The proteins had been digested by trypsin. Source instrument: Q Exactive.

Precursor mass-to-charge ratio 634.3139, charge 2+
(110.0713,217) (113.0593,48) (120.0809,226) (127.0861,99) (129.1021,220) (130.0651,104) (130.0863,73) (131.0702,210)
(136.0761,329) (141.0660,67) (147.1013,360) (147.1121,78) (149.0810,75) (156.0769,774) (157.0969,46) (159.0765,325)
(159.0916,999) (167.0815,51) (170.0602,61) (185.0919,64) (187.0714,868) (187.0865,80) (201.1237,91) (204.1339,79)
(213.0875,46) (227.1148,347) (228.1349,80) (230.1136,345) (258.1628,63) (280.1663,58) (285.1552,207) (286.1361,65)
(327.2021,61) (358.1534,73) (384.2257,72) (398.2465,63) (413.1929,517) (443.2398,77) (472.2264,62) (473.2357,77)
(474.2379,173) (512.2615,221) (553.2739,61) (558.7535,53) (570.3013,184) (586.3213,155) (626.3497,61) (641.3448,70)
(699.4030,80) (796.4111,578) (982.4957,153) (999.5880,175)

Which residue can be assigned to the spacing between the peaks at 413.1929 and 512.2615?
The two peaks differ by 99.0686; this matches valine (V), residue mass 99.0684.

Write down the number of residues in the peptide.
Residue count: 11.

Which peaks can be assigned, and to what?
159.0916 immonium W | 187.0714 b2 | 156.0769 y1 | 796.4111 y7 | 413.1929 y3 | 227.1148 y2 | 159.0765 a2 | 512.2615 y4 | 110.0713 immonium H | 285.1552 int GNI | 982.4957 y8 | 228.1349 int NI | 358.1534 int WGN | 384.2257 int GNIV | 286.1361 b3 | 327.2021 int NIV

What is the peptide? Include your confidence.
1) GEVWGNIVWAH: very strong

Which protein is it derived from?
Beta-fructofuranosidase (A0A3Q7IMP2), residues 78 to 88.

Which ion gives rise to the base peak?
m/z 159.0916 is identified as immonium W, representing the immonium ion of tryptophan.

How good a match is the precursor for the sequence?
Calculated m/z 634.3146 implies an error of -1.0 ppm.

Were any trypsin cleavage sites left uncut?
Zero missed sites.